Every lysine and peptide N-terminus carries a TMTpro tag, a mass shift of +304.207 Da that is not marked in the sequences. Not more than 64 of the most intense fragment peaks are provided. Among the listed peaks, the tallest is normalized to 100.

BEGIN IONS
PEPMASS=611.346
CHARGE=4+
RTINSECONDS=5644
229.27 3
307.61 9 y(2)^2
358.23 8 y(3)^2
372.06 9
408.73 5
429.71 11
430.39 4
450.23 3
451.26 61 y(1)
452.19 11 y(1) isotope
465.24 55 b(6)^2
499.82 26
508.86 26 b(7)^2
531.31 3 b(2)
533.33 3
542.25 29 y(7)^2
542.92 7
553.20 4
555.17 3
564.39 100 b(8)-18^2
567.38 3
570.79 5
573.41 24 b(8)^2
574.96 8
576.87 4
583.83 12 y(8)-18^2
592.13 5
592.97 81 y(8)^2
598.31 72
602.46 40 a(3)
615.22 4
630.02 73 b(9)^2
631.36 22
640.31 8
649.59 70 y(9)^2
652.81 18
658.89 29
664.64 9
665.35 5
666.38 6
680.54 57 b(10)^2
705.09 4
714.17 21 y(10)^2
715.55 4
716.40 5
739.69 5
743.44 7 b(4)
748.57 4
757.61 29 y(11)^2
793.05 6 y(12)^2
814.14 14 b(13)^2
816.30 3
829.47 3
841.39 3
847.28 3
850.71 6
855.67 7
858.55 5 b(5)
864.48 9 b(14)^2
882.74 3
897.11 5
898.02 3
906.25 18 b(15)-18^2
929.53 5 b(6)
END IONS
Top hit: PEVIDASELTPAVTTYK
Est. probability: 99%
Mods: only the fixed ones
Molecular formula: C98[13C]14H182N20[15N]4O35
Calculated mass: 2441.3551 Da
Cleavages seen: 12 of 16
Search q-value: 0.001
Observed mass: 2441.355 Da
Residues whose order the peaks leave open: P1-E2, V3-I4, P11-V13

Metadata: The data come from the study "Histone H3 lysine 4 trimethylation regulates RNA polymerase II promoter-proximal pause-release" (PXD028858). Sample origin: Mus musculus. Recorded for this sample: strain: E14 embryonic stem cells, DPY30-mAID; material: cells; extract: immunoprecipitate; mixed conditions: vehicle (DMSO) 0 h and auxin 8 h; anti-RNA polymerase II and IgG control pull-downs. The digesting enzyme was trypsin. Acquisition: CID on Orbitrap Fusion Lumos. MS2 resolution: low (0.5 m/z tolerance).